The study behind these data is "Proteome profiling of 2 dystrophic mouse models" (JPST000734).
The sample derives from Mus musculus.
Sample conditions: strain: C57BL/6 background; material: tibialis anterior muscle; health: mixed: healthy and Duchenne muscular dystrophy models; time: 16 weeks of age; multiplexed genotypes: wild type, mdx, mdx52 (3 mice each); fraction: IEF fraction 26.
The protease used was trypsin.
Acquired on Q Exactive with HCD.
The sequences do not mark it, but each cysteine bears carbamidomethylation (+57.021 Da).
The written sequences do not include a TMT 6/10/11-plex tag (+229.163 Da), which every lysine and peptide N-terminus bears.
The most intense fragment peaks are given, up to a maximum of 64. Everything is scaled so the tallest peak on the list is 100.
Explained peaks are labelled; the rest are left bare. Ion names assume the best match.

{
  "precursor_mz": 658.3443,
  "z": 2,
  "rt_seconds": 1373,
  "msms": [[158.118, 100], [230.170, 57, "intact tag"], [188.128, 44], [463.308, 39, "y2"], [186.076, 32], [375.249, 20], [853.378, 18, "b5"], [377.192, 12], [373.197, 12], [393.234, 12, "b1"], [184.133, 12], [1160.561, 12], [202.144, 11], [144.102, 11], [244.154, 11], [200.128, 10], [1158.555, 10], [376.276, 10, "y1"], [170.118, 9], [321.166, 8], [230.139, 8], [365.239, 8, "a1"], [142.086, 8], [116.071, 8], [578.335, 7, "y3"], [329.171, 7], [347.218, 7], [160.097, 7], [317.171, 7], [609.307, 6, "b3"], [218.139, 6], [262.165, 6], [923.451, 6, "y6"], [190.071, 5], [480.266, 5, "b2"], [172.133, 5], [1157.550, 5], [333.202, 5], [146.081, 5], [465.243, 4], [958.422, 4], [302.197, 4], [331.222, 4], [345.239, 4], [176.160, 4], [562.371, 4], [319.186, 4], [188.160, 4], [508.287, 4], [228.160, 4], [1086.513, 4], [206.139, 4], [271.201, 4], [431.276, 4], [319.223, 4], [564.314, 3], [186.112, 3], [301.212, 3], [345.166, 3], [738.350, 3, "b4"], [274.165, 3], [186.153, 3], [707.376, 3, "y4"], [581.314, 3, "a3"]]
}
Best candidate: YSEEDSK
Conf.: near certain
Also possible: none close
Modified residues: only the fixed ones
Calculated monoisotopic mass: 1314.6709 Da
Matched intensity: 27%
Bond coverage: 6 of 6
Precursor neutral mass: 1314.674 Da
Residues whose order the peaks leave open: none